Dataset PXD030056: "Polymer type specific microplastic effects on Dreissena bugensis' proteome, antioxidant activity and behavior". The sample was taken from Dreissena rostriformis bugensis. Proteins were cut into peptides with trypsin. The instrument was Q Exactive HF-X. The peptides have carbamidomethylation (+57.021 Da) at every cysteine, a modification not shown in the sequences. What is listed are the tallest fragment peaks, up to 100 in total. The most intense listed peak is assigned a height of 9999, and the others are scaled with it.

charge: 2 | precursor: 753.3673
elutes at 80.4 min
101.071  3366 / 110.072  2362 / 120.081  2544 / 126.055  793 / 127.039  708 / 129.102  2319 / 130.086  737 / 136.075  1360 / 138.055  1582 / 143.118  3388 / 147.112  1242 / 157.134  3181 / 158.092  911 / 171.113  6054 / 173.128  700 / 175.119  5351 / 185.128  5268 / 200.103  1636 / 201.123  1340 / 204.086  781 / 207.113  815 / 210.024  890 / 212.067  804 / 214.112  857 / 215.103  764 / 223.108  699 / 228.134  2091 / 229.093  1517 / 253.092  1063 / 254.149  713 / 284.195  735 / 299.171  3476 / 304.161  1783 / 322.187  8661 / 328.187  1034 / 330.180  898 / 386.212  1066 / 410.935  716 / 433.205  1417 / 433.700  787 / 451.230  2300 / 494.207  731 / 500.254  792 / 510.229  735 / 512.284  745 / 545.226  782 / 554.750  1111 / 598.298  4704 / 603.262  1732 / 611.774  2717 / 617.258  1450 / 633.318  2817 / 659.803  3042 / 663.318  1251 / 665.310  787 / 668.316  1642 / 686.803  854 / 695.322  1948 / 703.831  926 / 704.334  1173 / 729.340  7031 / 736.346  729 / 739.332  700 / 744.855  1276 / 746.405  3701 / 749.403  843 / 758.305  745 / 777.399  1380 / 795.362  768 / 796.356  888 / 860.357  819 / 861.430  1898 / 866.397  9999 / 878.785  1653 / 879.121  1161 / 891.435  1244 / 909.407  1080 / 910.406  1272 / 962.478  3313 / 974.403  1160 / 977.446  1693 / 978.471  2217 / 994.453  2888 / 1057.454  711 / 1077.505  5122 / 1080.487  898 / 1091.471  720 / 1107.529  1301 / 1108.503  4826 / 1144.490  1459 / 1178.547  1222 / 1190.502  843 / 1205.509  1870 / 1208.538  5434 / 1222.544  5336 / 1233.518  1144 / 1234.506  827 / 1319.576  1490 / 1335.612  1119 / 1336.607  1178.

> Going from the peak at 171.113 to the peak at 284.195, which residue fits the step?
Spacing 113.082 -> leucine or isoleucine (L/I), residue mass 113.084.

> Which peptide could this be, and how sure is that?
1. VAINNQHMFEFR (confidence 99%)

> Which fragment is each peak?
175.12: y1 +R, 322.19: y2 +F, 451.23: y3 +E, 598.30: y4 +F, 729.34: y5 +M, 866.40: y6 +H, 433.70: y6++, 994.45: y7 +Q, 1108.50: y8 +N, 554.75: y8++, 1222.54: y9 +N, 611.77: y9++, 1335.61: y10 +I, 668.32: y10++, 703.83: y11++ +A, 171.11: b2 +VA, 284.20: b3 +I, 512.28: b5 +NN, 777.40: b7 +QH, 158.09: y1-NH3, 1091.47: y8-NH3, 1205.51: y9-NH3, 603.26: y9-NH3++, 659.80: y10-NH3++, 695.32: y11-NH3++, 143.12: a2, 749.40: a7, 744.86: prec-NH3++, 157.13: int AI-CO, 185.13: int AI, 228.13: int IN, 229.09: int NN, 494.21: int NNQH, 101.07: Imm-Q, 110.07: Imm-H, 120.08: Imm-F, 704.33: y11++ isotope
Likely also present: VAQMDTDLSIEER, 2+, precursor 753.86. Ions: 299.17: b3, 304.16: y2, 433.21: y3, 633.32: y5, 746.41: y6, 861.43: y7, 962.48: y8, 1077.51: y9, 1208.54: y10, 1336.61: y11